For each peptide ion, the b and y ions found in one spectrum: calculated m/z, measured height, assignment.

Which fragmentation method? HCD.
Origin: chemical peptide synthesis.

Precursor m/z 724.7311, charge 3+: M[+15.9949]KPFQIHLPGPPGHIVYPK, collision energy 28
1. (147.113, 134) y1
2. (244.166, 426) y2
3. (276.138, 248) b2
4. (373.190, 111) b3
5. (407.229, 109) y3
6. (407.235, 109) y7++
7. (449.734, 745) b7++
8. (504.287, 274) y9++
9. (506.276, 474) b8++
10. (532.798, 78) y10++
11. (581.324, 532) y11++
12. (637.866, 62) y12++
13. (648.317, 110) b5
14. (761.401, 180) b6
15. (777.406, 134) b14++
16. (883.482, 103) b16++
17. (898.460, 128) b7
18. (910.515, 66) y8
19. (949.028, 488) y17++
20. (1007.567, 165) y9
21. (1011.544, 287) b8
22. (1013.540, 146) b18++
23. (1064.589, 114) y10
24. (1161.641, 999) y11

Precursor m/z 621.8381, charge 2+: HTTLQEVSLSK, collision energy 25
1. (147.113, 137) y1
2. (234.145, 384) y2
3. (239.114, 999) b2
4. (340.162, 52) b3
5. (347.229, 95) y3
6. (355.677, 18) b6++
7. (405.211, 33) b7++
8. (434.261, 228) y4
9. (448.727, 58) b8++
10. (453.246, 72) b4
11. (505.269, 5) b9++
12. (533.329, 149) y5
13. (548.785, 43) b10++
14. (553.309, 50) y10++
15. (581.304, 84) b5
16. (662.372, 107) y6
17. (710.347, 139) b6
18. (790.430, 162) y7
19. (809.415, 168) b7
20. (896.447, 116) b8
21. (903.515, 161) y8
22. (1004.562, 939) y9
23. (1009.531, 103) b9
24. (1096.563, 92) b10
25. (1105.610, 590) y10

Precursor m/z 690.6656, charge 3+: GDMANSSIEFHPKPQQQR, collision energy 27
1. (173.056, 14) b2
2. (175.119, 15) y1
3. (304.096, 226) b3
4. (375.133, 89) b4
5. (441.251, 71) y7++
6. (489.176, 19) b5
7. (509.781, 51) y8++
8. (576.208, 13) b6
9. (583.315, 56) y9++
10. (647.836, 142) y10++
11. (656.347, 72) y5
12. (704.378, 195) y11++
13. (747.894, 427) y12++
14. (791.410, 592) y13++
15. (848.432, 999) y14++
16. (881.495, 130) y7
17. (883.950, 588) y15++
18. (948.439, 67) b17++

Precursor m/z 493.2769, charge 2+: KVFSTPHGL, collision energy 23
1. (132.102, 31) y1
2. (189.123, 79) y2
3. (228.171, 237) b2
4. (326.182, 64) y3
5. (375.239, 83) b3
6. (379.695, 13) y7++
7. (399.219, 616) b7++
8. (423.235, 253) y4
9. (427.730, 348) b8++
10. (429.229, 8) y8++
11. (462.271, 32) b4
12. (524.283, 81) y5
13. (563.319, 91) b5
14. (611.315, 221) y6
15. (660.372, 47) b6
16. (758.383, 999) y7
17. (797.430, 86) b7
18. (857.452, 488) y8

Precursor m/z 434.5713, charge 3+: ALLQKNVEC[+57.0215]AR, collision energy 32
1. (175.119, 165) y1
2. (185.128, 418) b2
3. (203.597, 5) y3++
4. (246.156, 101) y2
5. (298.213, 35) b3
6. (317.652, 14) y5++
7. (374.674, 3) y6++
8. (406.187, 545) y3
9. (426.271, 13) b4
10. (438.721, 456) y7++
11. (502.751, 124) y8++
12. (535.229, 715) y4
13. (554.366, 11) b5
14. (559.293, 271) y9++
15. (615.835, 37) y10++
16. (634.298, 459) y5
17. (668.409, 70) b6
18. (748.341, 999) y6
19. (767.477, 12) b7
20. (876.436, 695) y7
21. (1004.494, 56) y8

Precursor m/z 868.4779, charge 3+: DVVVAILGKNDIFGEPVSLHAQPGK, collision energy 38
1. (147.113, 118) y1
2. (204.134, 147) y2
3. (215.103, 999) b2
4. (301.187, 678) y3
5. (314.171, 916) b3
6. (413.239, 424) b4
7. (419.233, 42) y8++
8. (429.246, 52) y4
9. (468.767, 17) y9++
10. (484.277, 511) b5
11. (500.283, 200) y5
12. (517.293, 134) y10++
13. (597.361, 221) b6
14. (637.342, 273) y6
15. (710.445, 51) b7
16. (750.426, 69) y7
17. (837.458, 218) y8
18. (936.526, 62) y9
19. (947.495, 22) y18++
20. (1033.579, 339) y10
21. (1052.575, 21) b20++
22. (1124.631, 205) b11
23. (1162.621, 18) y11
24. (1219.643, 121) y12
25. (1237.715, 43) b12
26. (1366.711, 82) y13
27. (1479.795, 18) y14
28. (1594.822, 21) y15
29. (1708.865, 31) y16

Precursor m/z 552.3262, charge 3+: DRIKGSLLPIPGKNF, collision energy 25
1. (166.086, 37) y1
2. (272.135, 11) b2
3. (280.129, 45) y2
4. (281.653, 83) y5++
5. (285.672, 3) b5++
6. (329.188, 5) b6++
7. (338.195, 4) y6++
8. (385.219, 21) b3
9. (385.730, 85) b7++
10. (386.721, 284) y7++
11. (408.224, 15) y3
12. (442.272, 498) b8++
13. (443.263, 78) y8++
14. (465.246, 16) y4
15. (490.798, 270) b9++
16. (513.314, 45) b4
17. (547.340, 448) b10++
18. (562.298, 999) y5
19. (570.336, 24) b5
20. (595.866, 11) b11++
21. (624.377, 8) b12++
22. (657.368, 17) b6
23. (675.382, 42) y6
24. (688.425, 82) b13++
25. (745.446, 15) b14++
26. (770.452, 69) b7
27. (772.435, 410) y7
28. (883.536, 274) b8
29. (885.519, 26) y8
30. (980.589, 9) b9
31. (1093.673, 37) b10

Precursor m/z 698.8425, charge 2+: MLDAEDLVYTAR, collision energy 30
1. (175.119, 60) y1
2. (245.132, 249) b2
3. (246.156, 42) y2
4. (347.204, 117) y3
5. (360.159, 349) b3
6. (431.196, 63) b4
7. (510.267, 361) y4
8. (560.238, 31) b5
9. (609.336, 304) y5
10. (675.265, 49) b6
11. (722.420, 269) y6
12. (788.349, 23) b7
13. (837.446, 498) y7
14. (887.418, 5) b8
15. (966.489, 406) y8
16. (1037.526, 384) y9
17. (1152.553, 999) y10
18. (1265.637, 107) y11

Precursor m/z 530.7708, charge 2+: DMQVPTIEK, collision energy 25
1. (147.113, 34) y1
2. (247.075, 222) b2
3. (276.155, 44) y2
4. (294.174, 81) y5++
5. (375.133, 481) b3
6. (389.239, 22) y3
7. (407.737, 96) y7++
8. (473.257, 29) y8++
9. (474.202, 138) b4
10. (490.287, 27) y4
11. (587.340, 999) y5
12. (686.408, 520) y6
13. (785.386, 4) b7
14. (814.467, 418) y7
15. (914.429, 9) b8

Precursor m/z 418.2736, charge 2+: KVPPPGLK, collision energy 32
1. (147.113, 45) y1
2. (228.171, 80) b2
3. (256.166, 40) y5++
4. (260.197, 7) y2
5. (304.692, 386) y6++
6. (317.218, 24) y3
7. (414.271, 203) y4
8. (511.324, 505) y5
9. (576.350, 5) b6
10. (608.377, 999) y6
11. (707.445, 40) y7

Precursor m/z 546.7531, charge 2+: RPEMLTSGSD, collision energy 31
1. (134.045, 452) y1
2. (221.077, 754) y2
3. (254.161, 108) b2
4. (278.098, 188) y3
5. (314.168, 47) b5++
6. (364.692, 135) b6++
7. (365.130, 144) y4
8. (383.204, 93) b3
9. (436.718, 38) b8++
10. (466.178, 88) y5
11. (480.234, 87) b9++
12. (514.244, 280) b4
13. (579.262, 18) y6
14. (627.328, 608) b5
15. (728.376, 701) b6
16. (815.408, 556) b7
17. (872.429, 999) b8
18. (959.461, 225) b9

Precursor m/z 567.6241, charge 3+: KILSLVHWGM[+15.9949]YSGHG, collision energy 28
1. (213.098, 132) y2
2. (242.186, 96) b2
3. (270.120, 45) y3
4. (355.270, 32) b3
5. (357.152, 42) y4
6. (396.261, 113) b7++
7. (455.679, 75) y8++
8. (489.300, 42) b8++
9. (517.811, 28) b9++
10. (520.215, 53) y5
11. (524.209, 237) y9++
12. (555.386, 25) b5
13. (573.743, 96) y10++
14. (630.285, 74) y11++
15. (654.455, 96) b6
16. (667.250, 35) y6
17. (672.860, 24) b11++
18. (673.801, 303) y12++
19. (724.272, 235) y7
20. (730.343, 999) y13++
21. (744.887, 35) b13++
22. (786.885, 459) y14++
23. (791.514, 117) b7
24. (910.351, 207) y8
25. (1047.410, 94) y9

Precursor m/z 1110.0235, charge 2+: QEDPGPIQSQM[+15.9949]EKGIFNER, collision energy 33
1. (175.119, 71) y1
2. (258.108, 7) b2
3. (304.162, 28) y2
4. (373.135, 38) b3
5. (418.204, 56) y3
6. (527.210, 16) b5
7. (565.273, 150) y4
8. (678.357, 36) y5
9. (735.378, 214) y6
10. (737.346, 42) b7
11. (741.854, 25) y12++
12. (846.922, 109) y14++
13. (863.473, 104) y7
14. (865.405, 27) b8
15. (875.433, 48) y15++
16. (923.959, 999) y16++
17. (952.437, 8) b9
18. (981.473, 45) y17++
19. (992.516, 55) y8
20. (1139.551, 30) y9
21. (1267.610, 16) y10
22. (1354.642, 59) y11
23. (1482.701, 38) y12